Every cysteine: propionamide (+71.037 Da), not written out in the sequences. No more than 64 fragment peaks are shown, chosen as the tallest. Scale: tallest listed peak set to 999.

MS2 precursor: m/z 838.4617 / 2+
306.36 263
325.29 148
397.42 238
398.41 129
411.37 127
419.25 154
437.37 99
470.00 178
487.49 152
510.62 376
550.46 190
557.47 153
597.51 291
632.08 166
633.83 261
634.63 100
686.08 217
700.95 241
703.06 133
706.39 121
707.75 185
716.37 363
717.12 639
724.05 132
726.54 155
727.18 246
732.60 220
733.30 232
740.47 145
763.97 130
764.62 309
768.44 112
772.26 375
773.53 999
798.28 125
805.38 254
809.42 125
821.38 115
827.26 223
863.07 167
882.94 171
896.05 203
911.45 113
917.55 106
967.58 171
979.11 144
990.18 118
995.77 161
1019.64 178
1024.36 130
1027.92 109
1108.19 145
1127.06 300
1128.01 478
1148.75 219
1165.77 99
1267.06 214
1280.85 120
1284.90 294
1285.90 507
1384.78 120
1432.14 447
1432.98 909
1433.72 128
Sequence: LIAVIGDEDTVTGFLL (35%)
Observed mass: 1674.909 Da
Assigned peaks: b4 (397.42); b5 (510.62); y5 (550.46); y7-H2O (732.60); b10 (1027.92); b11 (1127.06); y11-H2O (1148.75); b13 (1284.90); b14 (1432.14)

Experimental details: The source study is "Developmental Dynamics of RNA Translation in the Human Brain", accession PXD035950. The sample was prepared from Homo sapiens. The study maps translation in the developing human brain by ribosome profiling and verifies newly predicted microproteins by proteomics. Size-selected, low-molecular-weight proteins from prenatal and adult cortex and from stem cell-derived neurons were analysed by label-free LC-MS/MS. Experimental condition: material: neurons. Proteins were subjected to digestion with trypsin. Acquisition: CID on LTQ Orbitrap Velos. Fragment m/z values are accurate only to about 0.5.